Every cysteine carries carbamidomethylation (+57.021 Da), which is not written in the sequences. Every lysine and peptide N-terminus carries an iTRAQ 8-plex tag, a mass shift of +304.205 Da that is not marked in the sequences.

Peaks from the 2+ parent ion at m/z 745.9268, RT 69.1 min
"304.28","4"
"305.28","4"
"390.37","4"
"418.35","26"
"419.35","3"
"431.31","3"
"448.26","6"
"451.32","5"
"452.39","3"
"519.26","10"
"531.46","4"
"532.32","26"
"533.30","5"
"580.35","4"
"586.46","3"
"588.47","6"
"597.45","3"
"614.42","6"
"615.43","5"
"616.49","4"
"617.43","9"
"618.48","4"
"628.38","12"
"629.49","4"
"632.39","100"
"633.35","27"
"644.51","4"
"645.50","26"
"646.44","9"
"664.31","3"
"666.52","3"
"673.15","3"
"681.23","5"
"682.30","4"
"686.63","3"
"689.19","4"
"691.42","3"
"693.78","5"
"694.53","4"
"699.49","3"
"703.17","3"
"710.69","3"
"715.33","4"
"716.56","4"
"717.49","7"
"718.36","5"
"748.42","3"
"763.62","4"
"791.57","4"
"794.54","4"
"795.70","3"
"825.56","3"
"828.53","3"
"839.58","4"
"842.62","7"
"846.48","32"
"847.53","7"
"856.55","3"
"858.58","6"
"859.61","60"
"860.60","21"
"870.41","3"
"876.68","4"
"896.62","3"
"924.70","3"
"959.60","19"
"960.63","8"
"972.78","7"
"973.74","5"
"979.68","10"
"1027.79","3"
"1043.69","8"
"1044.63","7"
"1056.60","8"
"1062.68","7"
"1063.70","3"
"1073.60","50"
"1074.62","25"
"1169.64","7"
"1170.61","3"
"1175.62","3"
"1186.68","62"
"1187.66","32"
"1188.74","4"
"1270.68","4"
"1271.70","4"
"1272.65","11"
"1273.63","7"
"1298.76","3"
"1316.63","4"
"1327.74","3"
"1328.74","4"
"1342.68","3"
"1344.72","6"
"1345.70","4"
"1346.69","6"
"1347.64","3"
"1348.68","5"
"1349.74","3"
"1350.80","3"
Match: LNLVDLAGSER (85%); or INLVDLAGSER (10%)
I/L variants: identical fragment masses.
Mods: only the fixed ones; Calculated mass: 1489.8407 Da; Precursor mass error: -1.1 ppm; Matched intensity: 61%; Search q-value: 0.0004
Peak annotations under the best match: 304.28 = y2 | 390.37 = a1 | 418.35 = b1 | 419.35 = b1+i | 448.26 = y4 | 519.26 = y5 | 532.32 = b2 | 533.30 = b2+i | 614.42 = y6-H2O | 617.43 = a3 | 628.38 = b3-NH3 | 629.49 = b3-NH3+i | 632.39 = y6 | 633.35 = y6+i | 645.50 = b3 | 646.44 = b3+i | 716.56 = a4 | 828.53 = y8-H2O | 842.62 = b5-NH3 | 846.48 = y8 | 847.53 = y8+i | 859.61 = b5 | 860.60 = b5+i | 959.60 = y9 | 960.63 = y9+i | 972.78 = b6 | 973.74 = b6+i | 1043.69 = b7 | 1044.63 = b7+i | 1056.60 = y10-NH3 | 1073.60 = y10 | 1074.62 = y10+i | 1169.64 = b9-H2O | 1170.61 = b9-H2O+i | 1298.76 = b10-H2O

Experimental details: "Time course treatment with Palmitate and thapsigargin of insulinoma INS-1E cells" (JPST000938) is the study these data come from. Species of origin: Rattus rattus. Sample details: material: INS-1E insulinoma cells; strain: INS-1E. The digest was prepared with trypsin. Mass spectrometer: LTQ Orbitrap Velos. Fragmentation method: CID. Fragment tolerance: 0.5 m/z.